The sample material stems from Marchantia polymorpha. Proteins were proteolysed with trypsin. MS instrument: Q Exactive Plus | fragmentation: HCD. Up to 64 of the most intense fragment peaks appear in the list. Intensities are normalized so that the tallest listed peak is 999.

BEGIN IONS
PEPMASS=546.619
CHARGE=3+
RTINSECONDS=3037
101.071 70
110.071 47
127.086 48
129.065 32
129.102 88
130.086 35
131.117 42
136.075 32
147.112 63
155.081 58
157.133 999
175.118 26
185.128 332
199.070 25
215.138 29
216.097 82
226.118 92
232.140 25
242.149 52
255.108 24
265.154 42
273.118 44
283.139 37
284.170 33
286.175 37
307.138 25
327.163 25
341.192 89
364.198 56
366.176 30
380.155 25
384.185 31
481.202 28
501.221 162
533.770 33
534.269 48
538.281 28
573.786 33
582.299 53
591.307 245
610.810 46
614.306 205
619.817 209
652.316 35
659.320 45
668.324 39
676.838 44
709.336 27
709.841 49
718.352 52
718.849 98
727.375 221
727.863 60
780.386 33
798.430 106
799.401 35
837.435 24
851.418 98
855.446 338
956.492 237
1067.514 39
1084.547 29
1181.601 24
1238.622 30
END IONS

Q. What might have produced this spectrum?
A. AITNGPQTGALLC[+57.0215]GHK (firm)

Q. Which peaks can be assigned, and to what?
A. 157.13 a2, 855.45 y8, 185.13 b2, 591.31 y11++, 956.49 y9, 619.82 y12++, 614.31 y5, 501.22 y4, 798.43 y7, 718.85 y14-NH3++, 226.12 int. PQ, 341.19 y3, 129.10 y1-H2O, 216.10 int. TN, 101.07 imm Q, 147.11 y1, 155.08 int. GP, 364.20 y6++, 582.30 y11-H2O++, 242.15 int. GAL, 718.35 y14-H2O++, 534.27 y10-NH3++, 127.09 int. GP-CO, 110.07 imm H, 610.81 y12-H2O++, 273.12 int. TNG, 676.84 y13++, 668.32 y13-NH3++, 286.18 b3, 283.14 int. GPQ, 130.09 y1-NH3, 284.17 y2, 533.77 y10-H2O++, 129.07 int. GA, 384.19 int. GPQT, 1238.62 y12, 1084.55 y10, 215.14 int. IT, 327.16 int. PQT, 255.11 int. TNG-H2O, 1181.60 y11

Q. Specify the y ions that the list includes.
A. y1, y2, y3, y4, y5, y6, y7, y8, y9, y10, y11, y12 and y13.